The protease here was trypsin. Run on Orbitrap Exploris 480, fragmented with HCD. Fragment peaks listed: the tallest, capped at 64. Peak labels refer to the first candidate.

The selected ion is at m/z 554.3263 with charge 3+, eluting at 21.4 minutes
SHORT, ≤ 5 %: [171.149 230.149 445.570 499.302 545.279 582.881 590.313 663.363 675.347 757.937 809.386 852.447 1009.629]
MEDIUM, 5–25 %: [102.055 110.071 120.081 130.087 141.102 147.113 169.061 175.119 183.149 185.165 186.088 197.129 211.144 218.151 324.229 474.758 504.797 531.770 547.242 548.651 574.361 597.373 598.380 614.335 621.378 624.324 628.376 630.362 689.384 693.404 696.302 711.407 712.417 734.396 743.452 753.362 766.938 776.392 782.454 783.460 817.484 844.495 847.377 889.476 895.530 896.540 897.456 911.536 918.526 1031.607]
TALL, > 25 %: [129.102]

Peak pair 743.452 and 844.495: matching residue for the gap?
The distance between the peaks is 101.043, which fits the residue mass of threonine (T), 101.048.

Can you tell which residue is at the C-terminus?
It is lysine (K).

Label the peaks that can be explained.
y1 +K = 147.113; y2 +A = 218.151; y6 = 574.361; y7 +D = 689.384; y8 +K = 817.484; y9 +T = 918.526; y10 +I = 1031.607; y12^2+ +PL = 621.378; y14^2+ +GS = 693.404; y15^2+ +F = 766.938; b6 = 630.362; b7 +I = 743.452; b8 +T = 844.495; b15^2+ = 757.937; y1-H2O = 129.102; y1-NH3 = 130.087; prec-NH3^3+ = 548.651; int PLI = 324.229; imm(F) = 120.081

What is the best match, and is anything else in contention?
KFGSPLITKDGVTVAK (confidence 0.99)